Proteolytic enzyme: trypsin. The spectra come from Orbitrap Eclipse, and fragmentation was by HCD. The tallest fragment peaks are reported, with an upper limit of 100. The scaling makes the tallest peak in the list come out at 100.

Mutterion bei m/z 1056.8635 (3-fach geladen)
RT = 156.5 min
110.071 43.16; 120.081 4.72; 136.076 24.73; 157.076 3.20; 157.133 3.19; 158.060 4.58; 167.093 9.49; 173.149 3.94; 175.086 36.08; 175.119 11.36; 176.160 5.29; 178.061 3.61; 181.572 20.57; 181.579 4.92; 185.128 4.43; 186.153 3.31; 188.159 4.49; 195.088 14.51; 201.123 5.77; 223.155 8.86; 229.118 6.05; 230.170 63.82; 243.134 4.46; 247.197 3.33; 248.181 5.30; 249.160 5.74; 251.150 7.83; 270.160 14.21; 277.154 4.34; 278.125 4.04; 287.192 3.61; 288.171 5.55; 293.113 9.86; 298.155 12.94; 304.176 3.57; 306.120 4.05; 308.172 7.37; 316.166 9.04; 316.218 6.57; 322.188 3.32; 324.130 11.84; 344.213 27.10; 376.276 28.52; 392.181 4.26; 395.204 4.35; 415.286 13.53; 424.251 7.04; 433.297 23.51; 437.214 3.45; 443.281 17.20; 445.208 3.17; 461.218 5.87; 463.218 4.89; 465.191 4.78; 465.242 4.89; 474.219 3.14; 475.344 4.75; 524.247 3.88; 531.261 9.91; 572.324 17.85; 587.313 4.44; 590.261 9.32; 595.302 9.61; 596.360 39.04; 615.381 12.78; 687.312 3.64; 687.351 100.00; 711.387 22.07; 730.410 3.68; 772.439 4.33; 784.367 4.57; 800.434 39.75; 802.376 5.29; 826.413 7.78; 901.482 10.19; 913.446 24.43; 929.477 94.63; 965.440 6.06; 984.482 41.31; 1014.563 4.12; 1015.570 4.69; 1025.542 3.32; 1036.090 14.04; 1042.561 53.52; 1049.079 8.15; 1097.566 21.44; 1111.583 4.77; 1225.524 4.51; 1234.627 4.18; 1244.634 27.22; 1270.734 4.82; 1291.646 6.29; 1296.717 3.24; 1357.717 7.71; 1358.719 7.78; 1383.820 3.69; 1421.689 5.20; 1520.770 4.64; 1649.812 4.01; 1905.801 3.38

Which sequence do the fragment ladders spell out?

At charge 3+, a precursor m/z of 1056.8635 gives a neutral mass of 3167.569 Da.

y ions read from the C-terminal end; the starting point is water plus a proton (19.018):
y1 376.276: +357.258 = K(+229.16)
y2 433.297: +57.021 = G
y3 596.360: +163.063 = Y
y4 711.387: +115.027 = D
y5 826.413: +115.026 = D
y6 913.446: +87.033 = S
y7 984.482: +71.036 = A
y8 1097.566: +113.084 = L/I
y9 1234.627: +137.061 = H
y10 1291.646: +57.019 = G
Intact peptide (MH+) less the final y ion: 1876.93 = an unread stretch

b ions read from the N-terminal end; the starting point is a proton (1.007):
b1 344.213: +343.206 = N with the terminal +229.16
b2 443.281: +99.068 = V
b3 572.324: +129.043 = E
b4 687.351: +115.027 = D
b5 800.434: +113.083 = L/I
b6 929.477: +129.043 = E
b7 1042.561: +113.084 = L/I
b? 1244.634: +202.073 = a gap consistent with A + M, or D + S
b? 1357.717: +113.083 = L/I
b? 1520.770: +163.053 = Y
b? 1649.812: +129.042 = E

From b 1649.812, y 1291.646 and the neutral mass: 228.13 = a gap consistent with D + L/I, or E + V

From these steps alone: (tmt)-NVEDLEL[202.073]LYE[228.13]GHLASDDYGK(tmt). I and L are not distinguished.

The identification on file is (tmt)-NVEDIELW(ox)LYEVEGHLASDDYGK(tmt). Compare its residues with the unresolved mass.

The gap of 202.073 is W(ox), calculated 202.074.
The gap of 228.13 is VE, calculated 228.111.
Total: 3167.570 Da calculated, 3167.569 Da from the precursor.

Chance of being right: 90%
Assigned peaks:
- 110.071: imm. H
- 136.076: imm. Y
- 157.133: int LA-CO
- 167.093: int GH-CO
- 185.128: int LA
- 195.088: int GH
- 201.123: int VE-CO
- 223.155: int HL-CO
- 229.118: int VE
- 230.170: whole tag
- 243.134: int IE
- 249.160: int LY-CO
- 251.150: int HL
- 277.154: int LY
- 288.171: int LW(ox)-CO
- 293.113: int YE
- 306.120: int EGH-H2O
- 308.172: int GHL
- 316.166: int LW(ox)
- 316.218: a1
- 322.188: int HLA
- 324.130: int EGH
- 344.213: b1
- 376.276: y1
- 392.181: int YEV
- 415.286: a2
- 433.297: y2
- 437.214: int EGHL
- 443.281: b2
- 445.208: int ELW(ox)
- 572.324: b3
- 596.360: y3
- 687.351: b4
- 711.387: y4
- 772.439: a5
- 800.434: b5
- 826.413: y5
- 901.482: a6
- 913.446: y6
- 929.477: b6
- 984.482: y7
- 1014.563: a7
- 1015.570: a7 isotope
- 1025.542: b7-NH3
- 1042.561: b7
- 1097.566: y8
- 1234.627: y9
- 1244.634: b8
- 1291.646: y10
- 1357.717: b9
- 1358.719: b9 isotope
- 1520.770: b10
- 1649.812: b11